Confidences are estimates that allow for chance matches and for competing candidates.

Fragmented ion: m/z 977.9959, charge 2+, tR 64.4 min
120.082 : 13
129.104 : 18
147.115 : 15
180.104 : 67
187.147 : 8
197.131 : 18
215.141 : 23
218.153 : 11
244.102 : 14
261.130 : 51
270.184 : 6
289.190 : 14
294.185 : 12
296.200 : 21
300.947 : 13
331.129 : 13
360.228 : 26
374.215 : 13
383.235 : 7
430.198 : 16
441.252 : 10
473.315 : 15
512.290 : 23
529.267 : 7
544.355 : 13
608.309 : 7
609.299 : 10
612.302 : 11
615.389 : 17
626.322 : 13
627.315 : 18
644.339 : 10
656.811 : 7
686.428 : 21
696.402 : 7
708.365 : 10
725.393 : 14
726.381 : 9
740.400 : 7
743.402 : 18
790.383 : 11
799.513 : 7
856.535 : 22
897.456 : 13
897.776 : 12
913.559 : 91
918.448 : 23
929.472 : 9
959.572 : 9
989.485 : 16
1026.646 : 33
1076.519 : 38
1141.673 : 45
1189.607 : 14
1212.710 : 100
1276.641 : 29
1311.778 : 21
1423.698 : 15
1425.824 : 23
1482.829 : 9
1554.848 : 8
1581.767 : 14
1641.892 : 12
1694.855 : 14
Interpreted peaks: 147.115 [y1 +K]; 294.185 [y2 +F]; 441.252 [y3 +F]; 512.290 [y4 +A]; 627.315 [y5 +D]; 790.383 [y6 +Y]; 918.448 [y8 +GA]; 989.485 [y9 +A]; 1076.519 [y10 +S]; 1189.607 [y11 +L]; 1276.641 [y12 +S]; 1423.698 [y13 +F]; 1581.767 [y15 +GT]; 1694.855 [y16 +L]; 261.130 [b2 +IM(ox)]; 374.215 [b3 +L]; 129.104 [y1-H2O]; 609.299 [y5-H2O]; 197.131 [b2-CH4SO]; 120.082 [imm F]
Likeliest peptide: IM(ox)LGTFSLSAGAYDAFFK (99%)
Chemical formula: C92H135N19O26S
Calculated mass: 1953.9546 Da
Matched intensity: 31%
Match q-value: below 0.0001
Order not shown by the fragments: I1-M2, G4-T5, G11-A12
Likely interfering peptide: LTVSENVADLGGLAAALAAAK, 2+, precursor 978.06. Ions: 215.141 [b2]; 218.153 [y2]; 289.190 [y3]; 360.228 [y4]; 473.315 [y5]; 544.355 [y6]; 615.389 [y7]; 686.428 [y8]; 743.402 [b7]; 799.513 [y9]; 856.535 [y10]; 913.559 [y11]; 929.472 [b9]; 1026.646 [y12]; 1141.673 [y13]; 1212.710 [y14]; 1311.778 [y15]; 1425.824 [y16]; 1641.892 [y18]

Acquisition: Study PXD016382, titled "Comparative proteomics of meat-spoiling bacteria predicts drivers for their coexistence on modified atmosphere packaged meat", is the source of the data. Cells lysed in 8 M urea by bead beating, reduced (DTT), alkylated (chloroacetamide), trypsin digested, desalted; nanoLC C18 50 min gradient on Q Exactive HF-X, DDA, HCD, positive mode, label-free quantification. The sample: material: bacterial cells; medium: meat simulation medium; time: exponential growth phase. The digest was prepared with trypsin. Fragmentation: HCD; instrument: Q Exactive HF-X.